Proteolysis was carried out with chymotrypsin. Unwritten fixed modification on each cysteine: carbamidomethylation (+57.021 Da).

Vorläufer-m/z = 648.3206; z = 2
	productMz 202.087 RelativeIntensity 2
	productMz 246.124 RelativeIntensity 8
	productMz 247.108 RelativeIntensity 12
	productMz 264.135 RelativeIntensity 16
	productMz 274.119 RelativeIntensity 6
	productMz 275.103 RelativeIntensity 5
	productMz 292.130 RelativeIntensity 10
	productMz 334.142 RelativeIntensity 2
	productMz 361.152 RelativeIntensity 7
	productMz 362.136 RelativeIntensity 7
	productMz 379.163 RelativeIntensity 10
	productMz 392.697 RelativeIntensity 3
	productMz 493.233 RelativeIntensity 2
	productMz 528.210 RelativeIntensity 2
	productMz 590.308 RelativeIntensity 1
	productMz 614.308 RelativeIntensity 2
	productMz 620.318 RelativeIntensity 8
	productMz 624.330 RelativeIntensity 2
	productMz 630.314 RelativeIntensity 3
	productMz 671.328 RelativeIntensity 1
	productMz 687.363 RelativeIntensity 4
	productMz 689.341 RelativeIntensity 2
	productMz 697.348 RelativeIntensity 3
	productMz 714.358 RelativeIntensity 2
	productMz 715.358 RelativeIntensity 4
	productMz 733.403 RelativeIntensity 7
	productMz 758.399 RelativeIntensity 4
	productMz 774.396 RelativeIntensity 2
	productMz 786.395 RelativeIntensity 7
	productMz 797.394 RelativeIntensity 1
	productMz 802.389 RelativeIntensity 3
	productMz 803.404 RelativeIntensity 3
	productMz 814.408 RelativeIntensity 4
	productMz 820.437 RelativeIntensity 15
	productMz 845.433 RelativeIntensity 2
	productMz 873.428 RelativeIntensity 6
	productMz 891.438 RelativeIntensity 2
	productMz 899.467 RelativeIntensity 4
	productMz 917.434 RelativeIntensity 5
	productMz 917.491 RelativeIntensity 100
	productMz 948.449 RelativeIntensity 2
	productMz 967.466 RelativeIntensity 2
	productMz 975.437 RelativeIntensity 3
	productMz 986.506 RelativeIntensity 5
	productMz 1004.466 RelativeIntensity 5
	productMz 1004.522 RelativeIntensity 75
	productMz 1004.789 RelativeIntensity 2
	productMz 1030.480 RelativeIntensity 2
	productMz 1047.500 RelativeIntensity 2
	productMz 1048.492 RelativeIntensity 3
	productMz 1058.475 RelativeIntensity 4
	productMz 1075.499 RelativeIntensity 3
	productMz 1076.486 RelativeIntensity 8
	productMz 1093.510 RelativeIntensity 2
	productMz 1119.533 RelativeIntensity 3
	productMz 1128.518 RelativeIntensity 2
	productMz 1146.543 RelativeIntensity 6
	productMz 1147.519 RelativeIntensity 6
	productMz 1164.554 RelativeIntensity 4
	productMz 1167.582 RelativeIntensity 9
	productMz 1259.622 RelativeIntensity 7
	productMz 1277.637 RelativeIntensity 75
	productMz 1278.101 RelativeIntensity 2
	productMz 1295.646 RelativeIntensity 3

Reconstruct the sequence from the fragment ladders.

Precursor: m/z 648.3206; charge: 2+; neutral mass: 1294.627 Da.

The y series goes from the C-terminus, and its starting value is water plus a proton (19.018):
y? 620.318: +601.300 = a gap of unknown composition
y? 733.403: +113.085 = L/I
y? 820.437: +87.034 = S
y? 917.491: +97.054 = P
y? 1004.522: +87.031 = S
y? 1167.582: +163.060 = Y
Delta (MH+ - last y): 128.05 = Q

b series from the N-terminal end, starting value H+ (1.007):
b2 292.130: +291.123 = tentatively Q + Y, order unknown
b3 379.163: +87.033 = S
b? 1093.510: +714.347 = a gap of unknown composition
b? 1164.554: +71.044 = A
What remains between the final b ion and the whole peptide (MH+, less water)? 113.07 = L/I

Given the precursor mass, the b ion at 1093.510 and the y ion at 620.318 break bonds that are 417.19 apart: a gap of unknown composition

These singly charged ions give only part of the sequence: QYSPSL<417.19>AL. L stands for leucine or isoleucine, which have the same mass.

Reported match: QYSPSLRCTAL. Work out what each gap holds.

Gap 417.19 -> RC(cam)T (417.179)
Calculated mass 1294.634 Da; observed 1294.627 Da.

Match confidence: 90%
Annotated peaks: 264.135 -> a2, 274.119 -> b2-H2O, 275.103 -> b2-NH3, 292.130 -> b2, 361.152 -> b3-H2O, 362.136 -> b3-NH3, 379.163 -> b3, 614.308 -> int. PSLRC, 620.318 -> y5, 715.358 -> int. PSLRCT, 733.403 -> y6, 803.404 -> y7-NH3, 820.437 -> y7, 899.467 -> y8-H2O, 917.491 -> y8, 975.437 -> b8-NH3, 986.506 -> y9-H2O, 1004.522 -> y9, 1075.499 -> b9-H2O, 1076.486 -> b9-NH3, 1093.510 -> b9, 1146.543 -> b10-H2O, 1147.519 -> b10-NH3, 1164.554 -> b10, 1167.582 -> y10, 1295.646 -> p